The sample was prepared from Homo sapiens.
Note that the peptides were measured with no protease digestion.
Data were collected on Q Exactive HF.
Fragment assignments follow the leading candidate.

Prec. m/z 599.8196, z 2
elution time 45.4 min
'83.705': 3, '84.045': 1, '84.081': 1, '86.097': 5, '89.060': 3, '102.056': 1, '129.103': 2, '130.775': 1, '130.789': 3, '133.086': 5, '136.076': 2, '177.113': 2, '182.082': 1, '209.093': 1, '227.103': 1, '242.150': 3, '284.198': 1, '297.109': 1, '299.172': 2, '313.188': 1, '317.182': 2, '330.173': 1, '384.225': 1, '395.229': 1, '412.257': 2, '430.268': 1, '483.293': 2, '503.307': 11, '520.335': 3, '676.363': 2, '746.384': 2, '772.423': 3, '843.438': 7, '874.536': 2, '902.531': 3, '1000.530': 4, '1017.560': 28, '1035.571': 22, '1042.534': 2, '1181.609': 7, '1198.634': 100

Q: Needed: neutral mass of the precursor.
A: Using (m/z − 1.00728) × 2, the mass is 1197.625 Da.

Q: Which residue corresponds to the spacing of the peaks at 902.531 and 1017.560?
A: Between the peaks lies a gap of 115.029, matching aspartate (D), for which the residue mass is 115.027.

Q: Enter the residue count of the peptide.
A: The peptide has 9 residues.

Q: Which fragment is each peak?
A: 182.08 y1 +Y, 297.11 y2 +D, 1042.53 y8, 676.36 b5, 395.23 b6 2+ +L, 902.53 b7 +I, 1017.56 b8 +D, 330.17 b5-NH3 2+, 772.42 b6-NH3, 1000.53 b8-NH3, 874.54 a7, 1198.63 prec, 84.05 immonium E-H2O, 86.10 immonium L/I, 102.06 immonium E, 136.08 immonium Y

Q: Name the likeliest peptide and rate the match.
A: RHRPELIDY
Posterior probability: 99%
Alternatives: -

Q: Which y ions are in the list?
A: y1, y2 and y8.